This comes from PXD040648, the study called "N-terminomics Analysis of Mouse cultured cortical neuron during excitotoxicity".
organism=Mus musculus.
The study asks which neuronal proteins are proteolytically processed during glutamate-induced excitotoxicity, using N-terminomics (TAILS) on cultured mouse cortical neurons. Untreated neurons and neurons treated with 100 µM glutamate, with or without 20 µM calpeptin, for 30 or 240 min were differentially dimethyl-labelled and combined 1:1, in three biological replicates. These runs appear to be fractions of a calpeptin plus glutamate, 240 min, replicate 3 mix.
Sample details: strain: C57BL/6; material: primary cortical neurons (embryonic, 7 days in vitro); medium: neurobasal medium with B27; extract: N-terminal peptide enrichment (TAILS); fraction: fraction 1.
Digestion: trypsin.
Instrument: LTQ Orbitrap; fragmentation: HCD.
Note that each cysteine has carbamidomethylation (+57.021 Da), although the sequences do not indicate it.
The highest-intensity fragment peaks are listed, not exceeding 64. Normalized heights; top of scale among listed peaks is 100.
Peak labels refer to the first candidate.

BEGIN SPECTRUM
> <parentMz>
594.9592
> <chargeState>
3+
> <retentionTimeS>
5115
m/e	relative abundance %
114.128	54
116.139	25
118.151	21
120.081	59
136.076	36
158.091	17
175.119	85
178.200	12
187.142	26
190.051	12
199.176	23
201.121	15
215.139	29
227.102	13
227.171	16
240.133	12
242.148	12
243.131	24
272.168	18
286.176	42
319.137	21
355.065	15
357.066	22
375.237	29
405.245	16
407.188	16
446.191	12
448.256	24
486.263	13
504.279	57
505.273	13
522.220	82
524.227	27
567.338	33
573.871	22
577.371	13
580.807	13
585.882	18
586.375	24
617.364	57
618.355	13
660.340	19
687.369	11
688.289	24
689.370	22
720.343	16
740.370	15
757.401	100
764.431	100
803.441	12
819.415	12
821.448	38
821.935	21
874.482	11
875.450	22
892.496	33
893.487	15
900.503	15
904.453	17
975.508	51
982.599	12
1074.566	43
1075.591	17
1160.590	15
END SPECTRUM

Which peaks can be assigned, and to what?
120.081 (imm F), 136.076 (imm Y), 158.091 (y1-NH3), 175.119 (y1), 375.237 (y3), 486.263 (y4-H2O), 504.279 (y4), 522.220 (b4), 617.364 (y5), 688.289 (b6-H2O), 764.431 (y6), 874.482 (y7-H2O), 892.496 (y7)

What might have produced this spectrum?
(me2)-SYQDPSNAQFLESIR, 0.90

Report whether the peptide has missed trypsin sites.
Zero.

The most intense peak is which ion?
The ion at m/z 764.431 is y6, corresponding to the last 6 residues (FLESIR), charge 1+.

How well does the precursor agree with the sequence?
Against the calculated m/z of 594.9601, the error is -1.5 ppm.

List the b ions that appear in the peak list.
b4.